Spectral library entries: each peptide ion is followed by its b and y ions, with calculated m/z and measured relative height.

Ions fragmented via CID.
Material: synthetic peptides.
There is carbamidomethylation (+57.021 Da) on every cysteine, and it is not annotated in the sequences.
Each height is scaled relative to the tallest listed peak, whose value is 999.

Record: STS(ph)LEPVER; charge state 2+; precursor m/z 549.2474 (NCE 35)
500.283 : 999 y4
629.325 : 270 y5
598.212 : 220 b5
909.408 : 110 y7
455.208 : 100 y7²⁺
742.409 : 50 y6
189.087 : 40 b2
304.162 : 30 y2
175.119 : 20 y1
356.085 : 20 b3
923.376 : 20 b8
469.169 : 10 b4
505.731 : 10 y8²⁺
794.333 : 10 b7

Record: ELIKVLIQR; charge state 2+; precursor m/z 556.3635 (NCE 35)
529.346 : 999 y4
628.414 : 999 y5
756.509 : 549 y6
435.300 : 340 y7²⁺
416.262 : 270 y3
243.134 : 240 b2
378.758 : 240 y6²⁺
491.842 : 180 y8²⁺
809.549 : 130 b7
583.381 : 120 b5
869.593 : 120 y7
242.660 : 110 b4²⁺
303.178 : 110 y2
356.218 : 70 b3
175.119 : 60 y1
484.313 : 60 b4
696.465 : 60 b6
937.608 : 40 b8
292.194 : 10 b5²⁺
469.308 : 10 b8²⁺

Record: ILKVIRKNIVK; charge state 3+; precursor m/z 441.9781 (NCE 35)
549.380 : 999 y9²⁺
589.411 : 420 b10²⁺
539.877 : 340 b9²⁺
605.922 : 330 y10²⁺
485.332 : 220 y8²⁺
435.798 : 140 y7²⁺
227.175 : 80 b2
426.313 : 40 b7²⁺
147.113 : 30 y1
454.339 : 30 b4
355.270 : 20 b3
362.266 : 20 b6²⁺
567.423 : 20 b5
246.181 : 10 y2
379.256 : 10 y6²⁺
473.308 : 10 y4
483.335 : 10 b8²⁺
601.403 : 10 y5

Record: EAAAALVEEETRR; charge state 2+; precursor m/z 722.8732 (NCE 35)
658.352 : 999 y12²⁺
1270.627 : 413 b12
690.353 : 310 y5
432.268 : 207 y3
561.310 : 207 y4
622.833 : 207 y11²⁺
527.282 : 172 b6
414.198 : 138 b5
516.278 : 138 y8²⁺
587.315 : 138 y10²⁺
819.396 : 138 y6
918.464 : 138 y7
551.796 : 103 y9²⁺
626.351 : 103 b7
272.124 : 69 b3
343.161 : 69 b4
755.393 : 69 b8
884.436 : 69 b9
1013.479 : 69 b10
1031.548 : 69 y8
1102.585 : 69 y9
459.736 : 34 y7²⁺

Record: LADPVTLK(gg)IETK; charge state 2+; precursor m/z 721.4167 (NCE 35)
571.843 : 999 y9²⁺
629.356 : 539 y10²⁺
946.557 : 380 y7
1142.678 : 250 y9
732.425 : 220 y5
845.509 : 160 y6
490.287 : 130 y4
664.875 : 90 y11²⁺
710.408 : 90 b7
597.324 : 80 b6
248.160 : 70 y2
300.155 : 70 b3
496.277 : 70 b5
952.546 : 70 b8
1194.673 : 60 b10
1257.705 : 60 y10
377.203 : 50 y3
1045.625 : 50 y8
1065.630 : 40 b9
1295.721 : 30 b11
523.316 : 20 y8²⁺
397.208 : 10 b4